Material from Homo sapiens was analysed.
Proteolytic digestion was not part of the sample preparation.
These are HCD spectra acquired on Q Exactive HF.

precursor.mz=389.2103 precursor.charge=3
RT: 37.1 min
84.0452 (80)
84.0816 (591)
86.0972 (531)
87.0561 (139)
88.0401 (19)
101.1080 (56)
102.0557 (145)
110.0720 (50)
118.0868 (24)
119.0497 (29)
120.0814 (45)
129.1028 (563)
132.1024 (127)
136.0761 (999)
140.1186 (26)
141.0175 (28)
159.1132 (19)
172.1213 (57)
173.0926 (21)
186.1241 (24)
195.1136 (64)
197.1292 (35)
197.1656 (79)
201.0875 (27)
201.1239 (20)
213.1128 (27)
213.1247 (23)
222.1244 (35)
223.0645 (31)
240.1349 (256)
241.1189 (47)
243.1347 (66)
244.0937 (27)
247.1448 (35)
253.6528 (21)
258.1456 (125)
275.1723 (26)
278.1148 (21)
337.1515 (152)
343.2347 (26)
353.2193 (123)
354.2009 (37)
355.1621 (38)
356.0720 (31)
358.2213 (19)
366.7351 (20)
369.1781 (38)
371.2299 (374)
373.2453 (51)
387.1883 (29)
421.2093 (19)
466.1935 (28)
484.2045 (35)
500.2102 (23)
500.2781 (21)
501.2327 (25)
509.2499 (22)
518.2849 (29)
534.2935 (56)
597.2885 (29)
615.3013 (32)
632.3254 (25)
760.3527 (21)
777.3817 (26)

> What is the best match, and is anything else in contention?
{"KEIYNEKEL": "99%"}

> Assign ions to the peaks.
{"Y immonium": 136.0761, "K-NH3 immonium": 84.0816, "L/I immonium": 86.0972, "b3": 371.2299, "b2-H2O": 240.1349, "E immonium": 102.0557, "N immonium": 87.0561, "y1": 132.1024, "b2": 258.1456, "b3-H2O": 353.2193, "E-H2O immonium": 84.0452, "y2-H2O": 243.1347, "a1": 101.1080, "b4": 534.2935, "b2-NH3": 241.1189, "internal EKE-H2O": 369.1781, "b3-NH3": 354.2009, "y5-NH3": 615.3013, "y4": 518.2849, "internal EKE": 387.1883, "internal NE": 244.0937, "a3": 343.2347, "b6": 777.3817, "y5": 632.3254, "internal NEKE": 501.2327, "b8-NH3^2": 509.2499, "internal YN": 278.1148, "y4-H2O": 500.2781, "b6-NH3": 760.3527}

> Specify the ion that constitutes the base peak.
That's Y immonium at m/z 136.0761, in other words the immonium ion of tyrosine.

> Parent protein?
Eukaryotic translation initiation factor 3 subunit E (EIF3E, P60228), residues 29 to 37.

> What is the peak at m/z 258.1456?
Assignment for m/z 258.1456: b2, i.e. the first 2 residues (KE), charge 1+.

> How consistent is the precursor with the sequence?
Theory gives m/z 389.2082; the error is then +5.5 ppm.